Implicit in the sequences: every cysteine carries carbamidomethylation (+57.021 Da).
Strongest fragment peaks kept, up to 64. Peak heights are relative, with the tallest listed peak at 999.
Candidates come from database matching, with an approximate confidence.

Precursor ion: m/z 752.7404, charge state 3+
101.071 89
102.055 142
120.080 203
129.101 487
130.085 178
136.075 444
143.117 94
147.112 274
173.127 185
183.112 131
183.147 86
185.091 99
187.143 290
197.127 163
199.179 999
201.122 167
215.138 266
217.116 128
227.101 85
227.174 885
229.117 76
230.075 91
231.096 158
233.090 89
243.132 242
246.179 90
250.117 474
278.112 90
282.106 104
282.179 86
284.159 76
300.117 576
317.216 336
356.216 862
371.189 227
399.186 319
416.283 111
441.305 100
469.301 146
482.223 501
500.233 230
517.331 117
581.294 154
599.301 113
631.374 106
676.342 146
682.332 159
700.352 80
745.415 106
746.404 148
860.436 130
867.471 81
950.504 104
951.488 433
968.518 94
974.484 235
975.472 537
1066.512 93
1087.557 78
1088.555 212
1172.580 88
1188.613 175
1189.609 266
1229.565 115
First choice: LLEIPSDVTVTLN(deam)DNNTVAVK [0.80]; LLEIPSDVTVTLNDNNTVAVK via the M+1 peak [0.15]
Deamidation and a 13C precursor both add about 1 Da.
Taxon: Bacillus subtilis; Observed mass: 2255.199 Da
Labelled peaks for the first candidate:
y(1)+ +K	147.11
y(2)+ +V	246.18
y(3)+ +A	317.22
y(4)+ +V	416.28
y(5)+ +T	517.33
y(6)+ +N	631.37
y(7)+ +N	745.42
y(8)+ +D	860.44
y(9)+ +N(deam)	975.47
y(10)+ +L	1088.56
y(11)+ +T	1189.61
b(2)+ +LL	227.17
b(3)+ +E	356.22
b(4)+ +I	469.30
b(8)+	867.47
b(9)+ +T	968.52
y(1)-H2O+	129.10
y(1)-NH3+	130.09
y(11)-NH3+	1172.58
b(9)-H2O+	950.50
a(2)+	199.18
a(4)+	441.31
int(VT-CO)	173.13
int(VT-H2O)	183.11
int(PS)	185.09
int(TL-CO)	187.14
int(TL-H2O)	197.13
int(VT)	201.12
int(TL)	215.14
int(LN(deam))	229.12
int(DN)	230.08
int(LE)	243.13
int(PSD-H2O)	282.11
int(PSD)	300.12
int(PSDV)	399.19
int(PSDVT)	500.23
int(PSDVTV)	599.30
immonium E	102.06

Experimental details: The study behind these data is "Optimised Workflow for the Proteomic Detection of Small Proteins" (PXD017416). The sample originates from Bacillus subtilis subsp. subtilis str. 168. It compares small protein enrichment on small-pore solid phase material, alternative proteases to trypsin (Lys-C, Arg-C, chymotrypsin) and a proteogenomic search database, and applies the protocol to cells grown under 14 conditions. Digestion: trypsin. Fragmented using HCD.